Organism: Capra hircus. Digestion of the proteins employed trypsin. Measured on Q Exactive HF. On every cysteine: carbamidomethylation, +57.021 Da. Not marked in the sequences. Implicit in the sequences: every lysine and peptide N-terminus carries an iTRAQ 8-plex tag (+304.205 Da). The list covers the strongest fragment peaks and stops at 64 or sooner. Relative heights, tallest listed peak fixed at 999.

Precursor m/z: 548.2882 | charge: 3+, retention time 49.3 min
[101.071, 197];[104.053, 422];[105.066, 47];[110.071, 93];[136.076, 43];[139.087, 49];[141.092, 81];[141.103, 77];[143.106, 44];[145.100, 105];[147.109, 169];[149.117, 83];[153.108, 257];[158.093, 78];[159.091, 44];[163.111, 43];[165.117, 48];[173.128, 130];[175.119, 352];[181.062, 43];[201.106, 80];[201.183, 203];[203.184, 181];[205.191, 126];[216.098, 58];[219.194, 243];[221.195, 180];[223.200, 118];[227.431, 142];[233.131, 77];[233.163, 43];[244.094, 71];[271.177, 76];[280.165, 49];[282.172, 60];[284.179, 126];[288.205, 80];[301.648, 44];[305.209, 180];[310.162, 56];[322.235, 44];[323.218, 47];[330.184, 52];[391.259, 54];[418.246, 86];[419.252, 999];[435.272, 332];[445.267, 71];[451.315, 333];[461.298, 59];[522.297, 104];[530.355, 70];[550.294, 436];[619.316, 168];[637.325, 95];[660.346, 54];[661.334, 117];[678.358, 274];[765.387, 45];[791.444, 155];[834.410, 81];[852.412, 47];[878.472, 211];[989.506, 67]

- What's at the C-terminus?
  Arginine, R.

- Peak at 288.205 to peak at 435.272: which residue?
  Delta = 147.067; match: phenylalanine (F) (residue mass 147.068).

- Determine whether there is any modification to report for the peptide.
  None to report.

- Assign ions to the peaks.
  immonium Q 101.07
immonium M 104.05
y_1-17 158.09
y_1 175.12
internal SQ 216.10
internal QD 244.09
y_2-17 271.18
y_2 288.21
a_1 391.26
y_3-17 418.25
b_1 419.25
y_3 435.27
a_2 522.30
b_2 550.29
b_3-18 619.32
b_3 637.33
y_5-18 660.35
y_5-17 661.33
y_5 678.36
b_4 765.39
y_6 791.44
b_5-18 834.41
b_5 852.41
y_7 878.47
y_8-17 989.51

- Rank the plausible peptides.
    NMSQSLQDFLR (0.99)

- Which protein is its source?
  Protein-arginine deiminase (PADI6, A0A452EN92), residues 445 to 455; it is shared, with other genes numbering 2.

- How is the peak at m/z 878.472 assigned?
  Peak m/z 878.472 -> y_7: the last 7 residues (SLQDFLR), charge 1+.

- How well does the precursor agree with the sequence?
  Theoretical m/z = 548.2890, thus error = -1.4 ppm.

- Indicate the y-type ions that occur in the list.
  y1, y2, y3, y5, y6 and y7.